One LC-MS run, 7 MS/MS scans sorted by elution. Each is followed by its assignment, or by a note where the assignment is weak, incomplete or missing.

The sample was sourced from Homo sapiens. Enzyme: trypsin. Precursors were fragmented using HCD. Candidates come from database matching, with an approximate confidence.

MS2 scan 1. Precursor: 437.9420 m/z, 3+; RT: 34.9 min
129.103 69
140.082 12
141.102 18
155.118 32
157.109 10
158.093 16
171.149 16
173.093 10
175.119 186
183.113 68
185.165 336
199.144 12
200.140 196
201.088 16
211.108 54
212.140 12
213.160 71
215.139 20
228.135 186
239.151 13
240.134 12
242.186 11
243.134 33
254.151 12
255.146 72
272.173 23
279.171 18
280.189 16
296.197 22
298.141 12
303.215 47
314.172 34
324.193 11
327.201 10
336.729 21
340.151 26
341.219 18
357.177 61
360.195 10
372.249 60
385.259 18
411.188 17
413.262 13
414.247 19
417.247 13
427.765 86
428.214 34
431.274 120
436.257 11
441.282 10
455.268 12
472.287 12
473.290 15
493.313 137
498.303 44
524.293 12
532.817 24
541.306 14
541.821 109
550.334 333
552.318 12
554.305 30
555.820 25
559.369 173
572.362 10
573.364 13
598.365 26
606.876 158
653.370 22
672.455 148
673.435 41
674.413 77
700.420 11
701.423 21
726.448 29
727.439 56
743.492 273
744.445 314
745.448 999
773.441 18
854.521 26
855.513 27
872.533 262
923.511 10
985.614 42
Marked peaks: 175.119 is y1+, 303.215 is y2+, 431.274 is y3+, 559.369 is y4+, 280.189 is y4++, 672.455 is y5+, 336.729 is y5++, 743.492 is y6+, 372.249 is y6++, 872.533 is y7+, 985.614 is y8+, 493.313 is y8++, 550.334 is y9++, 606.876 is y10++, 213.160 is b2+, 327.201 is b3+, 441.282 is b8++, 157.109 is y1-H2O+, 158.093 is y1-NH3+, 413.262 is y3-H2O+, 414.247 is y3-NH3+, 854.521 is y7-H2O+, 855.513 is y7-NH3+, 427.765 is y7-H2O++, 541.821 is y9-NH3++, 598.365 is y10-NH3++, 185.165 is a2+, 173.093 is int EA-CO, 200.140 is int LN-CO, 201.088 is int EA, 215.139 is int LE-CO, 228.135 is int LN, 242.186 is int LK, 243.134 is int LE, 314.172 is int LEA, 341.219 is int LNL, 357.177 is int NLE, 385.259 is int KQK, 428.214 is int NLEA
Call: VLNLEALKQKR [99%]

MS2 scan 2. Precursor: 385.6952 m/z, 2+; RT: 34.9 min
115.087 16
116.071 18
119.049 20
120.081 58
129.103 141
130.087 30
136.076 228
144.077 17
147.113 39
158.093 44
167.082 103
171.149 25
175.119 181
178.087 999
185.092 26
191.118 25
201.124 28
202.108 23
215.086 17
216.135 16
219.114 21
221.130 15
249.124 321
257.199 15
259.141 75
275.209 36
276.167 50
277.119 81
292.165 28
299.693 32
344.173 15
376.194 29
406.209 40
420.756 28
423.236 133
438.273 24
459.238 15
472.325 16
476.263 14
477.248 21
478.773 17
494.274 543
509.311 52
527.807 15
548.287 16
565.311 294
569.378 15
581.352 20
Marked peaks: 175.119 is y1+, 276.167 is y2+, 423.236 is y3+, 494.274 is y4+, 565.311 is y5+, 277.119 is b2+, 158.093 is y1-NH3+, 259.141 is y2-NH3+, 406.209 is y3-NH3+, 476.263 is y4-H2O+, 477.248 is y4-NH3+, 548.287 is y5-NH3+, 178.087 is a1+, 249.124 is a2+, 191.118 is int AF-CO, 219.114 is int AF, 120.081 is imm(F), 136.076 is imm(Y)
Call: (+42.01)-YAAFTR [99%]

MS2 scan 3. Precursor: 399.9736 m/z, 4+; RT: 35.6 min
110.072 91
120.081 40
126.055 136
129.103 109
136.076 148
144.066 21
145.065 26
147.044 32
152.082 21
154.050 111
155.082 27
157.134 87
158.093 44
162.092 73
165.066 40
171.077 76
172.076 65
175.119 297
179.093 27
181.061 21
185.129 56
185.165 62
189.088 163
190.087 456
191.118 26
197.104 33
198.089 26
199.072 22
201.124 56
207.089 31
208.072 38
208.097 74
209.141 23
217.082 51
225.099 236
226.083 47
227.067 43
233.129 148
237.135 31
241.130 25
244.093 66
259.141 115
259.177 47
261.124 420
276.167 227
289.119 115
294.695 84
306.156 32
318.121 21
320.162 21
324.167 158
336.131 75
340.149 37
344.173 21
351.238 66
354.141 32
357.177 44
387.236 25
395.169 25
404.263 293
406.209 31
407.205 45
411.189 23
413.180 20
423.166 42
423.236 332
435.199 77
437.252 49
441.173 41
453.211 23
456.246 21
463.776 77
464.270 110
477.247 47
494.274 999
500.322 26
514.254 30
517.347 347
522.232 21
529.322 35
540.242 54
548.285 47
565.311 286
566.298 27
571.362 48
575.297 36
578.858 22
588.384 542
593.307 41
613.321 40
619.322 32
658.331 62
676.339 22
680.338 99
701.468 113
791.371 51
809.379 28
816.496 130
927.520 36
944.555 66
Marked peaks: 175.119 is y1+, 276.167 is y2+, 404.263 is y3+, 517.347 is y4+, 259.177 is y4++, 588.384 is y5+, 294.695 is y5++, 701.468 is y6+, 351.238 is y6++, 816.496 is y7+, 944.555 is y8+, 529.322 is y9++, 578.858 is y10++, 217.082 is b2+, 441.173 is b4+, 540.242 is b5+, 158.093 is y1-NH3+, 259.141 is y2-NH3+, 387.236 is y3-NH3+, 500.322 is y4-NH3+, 571.362 is y5-NH3+, 927.520 is y8-NH3+, 463.776 is y8-H2O++, 464.270 is y8-NH3++, 199.072 is b2-H2O+, 423.166 is b4-H2O+, 522.232 is b5-H2O+, 189.088 is a2+, 413.180 is a4+, 306.156 is int SHV-H2O, 324.167 is int SHV, 336.131 is int ESH-H2O, 354.141 is int ESH, 357.177 is int IQD, 437.252 is int SHVI, 453.211 is int ESHV, 456.246 is int VIQD, 110.072 is imm(H)
Call: SESHVIQDIALKTR [99%]
Protein match: DENN domain-containing protein 10 (DENND10, Q8TCE6) | Residues: 293-306 | Taxon: Homo sapiens

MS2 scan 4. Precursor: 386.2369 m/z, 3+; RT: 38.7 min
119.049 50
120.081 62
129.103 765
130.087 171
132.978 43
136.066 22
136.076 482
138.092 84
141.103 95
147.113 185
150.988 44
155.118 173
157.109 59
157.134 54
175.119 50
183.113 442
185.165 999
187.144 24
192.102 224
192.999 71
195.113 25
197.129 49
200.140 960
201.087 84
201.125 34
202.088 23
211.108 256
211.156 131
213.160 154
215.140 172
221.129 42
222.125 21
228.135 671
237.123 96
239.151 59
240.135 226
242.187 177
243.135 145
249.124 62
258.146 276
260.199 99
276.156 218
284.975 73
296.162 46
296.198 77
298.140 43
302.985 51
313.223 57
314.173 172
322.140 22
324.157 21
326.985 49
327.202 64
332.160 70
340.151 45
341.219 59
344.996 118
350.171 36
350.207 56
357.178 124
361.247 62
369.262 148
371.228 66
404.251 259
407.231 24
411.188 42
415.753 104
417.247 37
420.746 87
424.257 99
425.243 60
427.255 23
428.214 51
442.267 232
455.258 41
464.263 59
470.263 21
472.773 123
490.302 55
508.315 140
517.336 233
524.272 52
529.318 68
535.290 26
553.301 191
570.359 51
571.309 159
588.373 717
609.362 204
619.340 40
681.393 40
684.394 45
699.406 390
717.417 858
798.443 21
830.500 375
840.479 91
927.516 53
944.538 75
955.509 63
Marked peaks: 147.113 is y1+, 276.156 is y2+, 404.251 is y3+, 517.336 is y4+, 588.373 is y5+, 717.417 is y6+, 830.500 is y7+, 415.753 is y7++, 944.538 is y8+, 472.773 is y8++, 529.318 is y9++, 213.160 is b2+, 327.202 is b3+, 129.103 is y1-H2O+, 130.087 is y1-NH3+, 258.146 is y2-H2O+, 699.406 is y6-H2O+, 350.207 is y6-H2O++, 927.516 is y8-NH3+, 464.263 is y8-NH3++, 185.165 is a2+, 296.162 is int LEA-H2O, 313.223 is int ALK, 314.173 is int LEA, 341.219 is int LNL, 357.178 is int NLE, 371.228 is int LKQ(+0.98), 427.255 is int LEAL, 428.214 is int NLEA, 442.267 is int EALK, 470.263 is int LNLE
Call: VLNLEALKQ(+0.98)K [99%]

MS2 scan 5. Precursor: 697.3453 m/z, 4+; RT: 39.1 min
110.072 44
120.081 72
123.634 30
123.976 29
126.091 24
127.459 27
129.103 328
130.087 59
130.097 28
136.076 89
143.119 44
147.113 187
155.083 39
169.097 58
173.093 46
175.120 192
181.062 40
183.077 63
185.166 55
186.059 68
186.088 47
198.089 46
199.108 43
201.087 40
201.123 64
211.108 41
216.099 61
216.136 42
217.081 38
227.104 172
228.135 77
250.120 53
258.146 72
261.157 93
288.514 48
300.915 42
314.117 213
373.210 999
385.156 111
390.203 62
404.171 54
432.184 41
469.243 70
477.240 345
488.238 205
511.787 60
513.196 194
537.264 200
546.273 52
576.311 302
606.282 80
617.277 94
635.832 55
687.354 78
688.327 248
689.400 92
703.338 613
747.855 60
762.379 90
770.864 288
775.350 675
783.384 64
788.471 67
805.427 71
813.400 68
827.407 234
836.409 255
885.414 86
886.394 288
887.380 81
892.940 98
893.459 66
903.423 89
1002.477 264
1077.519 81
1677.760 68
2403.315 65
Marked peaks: 147.113 is y1+, 373.210 is y3+, 488.238 is y4+, 617.277 is y5+, 688.327 is y6+, 775.350 is y7+, 1002.477 is y9+, 201.087 is b2+, 836.409 is b15++, 892.940 is b16++, 129.103 is y1-H2O+, 130.087 is y1-NH3+, 258.146 is y2-H2O+, 886.394 is y8-NH3+, 183.077 is b2-H2O+, 314.117 is b3-H2O+, 385.156 is b4-H2O+, 770.864 is b14-H2O++, 827.407 is b15-H2O++, 173.093 is a2+, 186.088 is int GQ, 198.089 is int QS-H2O, 199.108 is int PE-CO, 216.099 is int QS, 227.104 is int PE, 228.135 is int VQ, 110.072 is imm(H)
Call: EAMAMGKLHKEM(+15.99)GQLIVQSAEDPEK [55%]; alternatively EAMAM(+15.99)GKLHKEMGQLIVQSAEDPEK [35%]
The site of the modification is ambiguous.

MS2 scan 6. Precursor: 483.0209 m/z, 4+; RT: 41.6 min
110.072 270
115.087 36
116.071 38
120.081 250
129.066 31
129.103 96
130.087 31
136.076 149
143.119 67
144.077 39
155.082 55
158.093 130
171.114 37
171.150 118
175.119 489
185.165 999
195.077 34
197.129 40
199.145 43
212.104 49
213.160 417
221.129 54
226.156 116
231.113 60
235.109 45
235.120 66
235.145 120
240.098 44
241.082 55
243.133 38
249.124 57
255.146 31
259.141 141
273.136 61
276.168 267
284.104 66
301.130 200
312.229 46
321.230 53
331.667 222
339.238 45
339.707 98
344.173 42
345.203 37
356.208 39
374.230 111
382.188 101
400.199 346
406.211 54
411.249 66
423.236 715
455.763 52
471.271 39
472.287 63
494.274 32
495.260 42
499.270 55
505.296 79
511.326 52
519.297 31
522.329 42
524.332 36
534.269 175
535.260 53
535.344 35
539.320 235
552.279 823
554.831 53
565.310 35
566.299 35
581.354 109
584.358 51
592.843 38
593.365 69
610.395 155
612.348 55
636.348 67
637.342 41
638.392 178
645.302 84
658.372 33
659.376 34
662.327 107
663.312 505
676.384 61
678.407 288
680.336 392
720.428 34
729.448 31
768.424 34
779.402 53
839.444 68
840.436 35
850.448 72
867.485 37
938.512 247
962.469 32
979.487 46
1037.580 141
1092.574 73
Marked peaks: 175.119 is y1+, 276.168 is y2+, 423.236 is y3+, 552.279 is y4+, 680.336 is y5+, 779.402 is y6+, 850.448 is y7+, 979.487 is y8+, 1092.574 is y9+, 213.160 is b2+, 312.229 is b3+, 612.348 is b5+, 158.093 is y1-NH3+, 259.141 is y2-NH3+, 406.211 is y3-NH3+, 534.269 is y4-H2O+, 662.327 is y5-H2O+, 663.312 is y5-NH3+, 331.667 is y5-H2O++, 962.469 is y8-NH3+, 185.165 is a2+, 584.358 is a5+, 143.119 is int AV-CO, 171.114 is int AV, 171.150 is int VV-CO, 199.145 is int VV, 221.129 is int FT-CO, 226.156 is int PK, 231.113 is int FT-H2O, 235.120 is int HP, 243.133 is int IE, 249.124 is int FT, 273.136 is int YH-CO, 301.130 is int YH, 339.238 is int PKI, 400.199 is int VYH, 499.270 is int VVYH, 539.320 is int PKIEA, 638.392 is int PKIEAV, 110.072 is imm(H), 120.081 is imm(F), 136.076 is imm(Y)
Call: IVVYHPKIEAVQEFTR [99%]

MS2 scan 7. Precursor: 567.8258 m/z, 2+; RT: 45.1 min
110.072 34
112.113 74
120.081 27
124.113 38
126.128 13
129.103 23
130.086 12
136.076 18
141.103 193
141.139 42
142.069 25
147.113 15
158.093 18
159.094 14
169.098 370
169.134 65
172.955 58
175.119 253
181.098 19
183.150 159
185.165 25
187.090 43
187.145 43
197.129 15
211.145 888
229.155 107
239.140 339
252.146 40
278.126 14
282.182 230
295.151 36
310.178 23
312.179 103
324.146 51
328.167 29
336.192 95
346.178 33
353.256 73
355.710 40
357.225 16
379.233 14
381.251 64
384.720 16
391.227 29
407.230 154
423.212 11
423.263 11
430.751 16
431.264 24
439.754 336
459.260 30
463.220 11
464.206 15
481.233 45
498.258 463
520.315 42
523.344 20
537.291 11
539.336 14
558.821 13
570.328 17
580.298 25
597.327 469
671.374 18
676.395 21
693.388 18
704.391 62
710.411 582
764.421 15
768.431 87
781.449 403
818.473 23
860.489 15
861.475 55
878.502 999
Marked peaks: 175.119 is y1+, 312.179 is y2+, 498.258 is y3+, 597.327 is y4+, 710.411 is y5+, 355.710 is y5++, 781.449 is y6+, 391.227 is y6++, 878.502 is y7+, 439.754 is y7++, 158.093 is y1-NH3+, 295.151 is y2-NH3+, 481.233 is y3-NH3+, 580.298 is y4-NH3+, 693.388 is y5-NH3+, 764.421 is y6-NH3+, 861.475 is y7-NH3+, 239.140 is b2-H2O+, 336.192 is b3-H2O+, 407.230 is b4-H2O+, 520.315 is b5-H2O+, 229.155 is a2+, 558.821 is precursor-H2O++, 141.103 is int PA-CO, 169.098 is int PA, 183.150 is int LP-CO, 211.145 is int LP, 282.182 is int LPA, 324.146 is int WH, 381.251 is int PALV, 423.212 is int VWH, 704.391 is int PALVWH, 110.072 is imm(H), 159.094 is imm(W)
Call: (+42.01)-TLPALVWHR [99%]